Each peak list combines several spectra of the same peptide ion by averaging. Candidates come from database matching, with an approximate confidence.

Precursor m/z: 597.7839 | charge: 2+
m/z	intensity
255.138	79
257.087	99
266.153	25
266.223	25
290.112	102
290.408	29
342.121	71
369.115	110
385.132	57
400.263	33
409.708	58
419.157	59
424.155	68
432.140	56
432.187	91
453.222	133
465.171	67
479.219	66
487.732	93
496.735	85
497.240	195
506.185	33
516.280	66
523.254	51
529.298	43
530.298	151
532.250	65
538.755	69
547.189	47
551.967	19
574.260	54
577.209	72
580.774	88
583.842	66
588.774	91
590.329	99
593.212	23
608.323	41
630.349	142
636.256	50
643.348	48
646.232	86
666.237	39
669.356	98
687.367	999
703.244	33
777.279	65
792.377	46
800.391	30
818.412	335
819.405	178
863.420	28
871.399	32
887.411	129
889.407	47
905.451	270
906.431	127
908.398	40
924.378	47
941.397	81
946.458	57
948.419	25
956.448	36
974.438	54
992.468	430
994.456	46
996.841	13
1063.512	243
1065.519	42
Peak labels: 400.263 y3, 529.298 y4, 630.349 y5, 687.367 y6, 818.412 y7, 409.708 y7^2, 905.451 y8, 453.222 y8^2, 992.468 y9, 496.735 y9^2, 1063.512 y10, 532.250 y10^2, 290.112 b3, 666.237 b7, 255.138 y2-17, 669.356 y6-18, 800.391 y7-18, 887.411 y8-18, 974.438 y9-18, 487.732 y9-18^2, 523.254 y10-18^2, 547.189 b6-18, 777.279 b8-18, 588.774 p-18^2, 419.157 internal MGTE, 819.405 y7 13C
Proposed sequence: MASSMGTEKPR - 0.99
Chemical formula: C47H83N15O17S2

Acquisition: The material is from Zea mays. The fragmentation method was CID.